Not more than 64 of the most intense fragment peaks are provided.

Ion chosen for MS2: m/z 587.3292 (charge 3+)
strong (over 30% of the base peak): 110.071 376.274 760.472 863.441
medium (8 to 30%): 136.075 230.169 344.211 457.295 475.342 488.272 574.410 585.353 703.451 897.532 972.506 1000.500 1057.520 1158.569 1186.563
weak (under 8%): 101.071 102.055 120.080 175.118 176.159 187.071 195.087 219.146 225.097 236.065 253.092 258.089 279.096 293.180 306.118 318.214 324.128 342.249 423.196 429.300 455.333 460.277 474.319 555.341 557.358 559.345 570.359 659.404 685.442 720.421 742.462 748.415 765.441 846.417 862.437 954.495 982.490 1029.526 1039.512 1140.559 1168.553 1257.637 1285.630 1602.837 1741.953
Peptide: (+229.16)-NLQYDHGEVVK(+229.16)
Estimated confidence: almost certain, 99%
Modified residues: a TMT 6/10/11-plex tag on the N-terminus and a TMT 6/10/11-plex tag on K11 | Chemical formula: C73[13C]8H128N18[15N]2O23 | Precursor mass error: -0.7 ppm | Share of listed intensity explained: 85% | Cleavages seen: 10 of 10 | Protein: HEPN domain-containing protein (NEMVEDRAFT_v1g199235, A7RMC3) | Residues: 1471-1481 | Precursor neutral mass: 1758.966 Da
Ions assigned: [(376.274, "y1"), (475.342, "y2"), (574.410, "y3"), (703.451, "y4"), (760.472, "y5"), (897.532, "y6"), (344.211, "b1"), (457.295, "b2"), (585.353, "b3"), (748.415, "b4"), (863.441, "b5"), (1000.500, "b6"), (1057.520, "b7"), (1186.563, "b8"), (1285.630, "b9"), (685.442, "y4-H2O"), (742.462, "y5-H2O"), (846.417, "b5-NH3"), (982.490, "b6-H2O"), (1039.512, "b7-H2O"), (1168.553, "b8-H2O"), (429.300, "a2"), (557.358, "a3"), (720.421, "a4"), (972.506, "a6"), (1029.526, "a7"), (1158.569, "a8"), (1257.637, "a9"), (187.071, "int GE"), (195.087, "int HG"), (225.097, "int DH-CO"), (253.092, "int DH"), (279.096, "int YD"), (306.118, "int HGE-H2O"), (324.128, "int HGE"), (423.196, "int HGEV"), (101.071, "immonium Q"), (102.055, "immonium E"), (110.071, "immonium H"), (136.075, "immonium Y"), (230.169, "cleaved tag")]

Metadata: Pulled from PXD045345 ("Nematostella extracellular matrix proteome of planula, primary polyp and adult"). Sampled organism(s): Nematostella vectensis. The digestion used trypsin. The instrument was Q Exactive.